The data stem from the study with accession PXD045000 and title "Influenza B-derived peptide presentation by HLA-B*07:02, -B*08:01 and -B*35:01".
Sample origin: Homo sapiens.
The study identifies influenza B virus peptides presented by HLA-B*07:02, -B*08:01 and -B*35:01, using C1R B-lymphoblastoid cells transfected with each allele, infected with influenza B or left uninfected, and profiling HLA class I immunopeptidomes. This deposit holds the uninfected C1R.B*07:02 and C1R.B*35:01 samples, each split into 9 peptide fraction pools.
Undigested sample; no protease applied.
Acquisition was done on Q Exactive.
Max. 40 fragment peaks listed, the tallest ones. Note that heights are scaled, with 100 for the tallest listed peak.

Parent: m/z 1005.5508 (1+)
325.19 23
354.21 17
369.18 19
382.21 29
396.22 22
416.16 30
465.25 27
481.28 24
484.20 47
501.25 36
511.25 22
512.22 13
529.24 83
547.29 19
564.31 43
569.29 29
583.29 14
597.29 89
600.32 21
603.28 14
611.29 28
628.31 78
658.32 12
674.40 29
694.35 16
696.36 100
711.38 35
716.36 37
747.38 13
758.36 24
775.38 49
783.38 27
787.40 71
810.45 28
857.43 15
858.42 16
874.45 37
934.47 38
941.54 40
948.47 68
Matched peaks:
- b4, 416.16
- b5 +I, 529.24
- b6 +V, 628.31
- b7 +F, 775.38
- b8 +V, 874.45
- b5-CH4SO, 465.25
- b5-NH3, 512.22
- b6-CH4SO, 564.31
- b6-NH3, 611.29
- b7-CH4SO, 711.38
- b7-NH3, 758.36
- b8-CH4SO, 810.45
- a5, 501.25
- a6, 600.32
- a7, 747.38
- precursor-CH4SO, 941.54
- internal-PGNI, 382.21
- internal-PGNIV, 481.28
Top hit: M[+15.9949]PGNIVFVL
Estimated confidence: almost certain, 98%
Formula: C47H76N10O12S | Precursor mass error: +7.0 ppm | Bond coverage: 5 of 8 | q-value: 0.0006 | Neutral mass: 1004.544 Da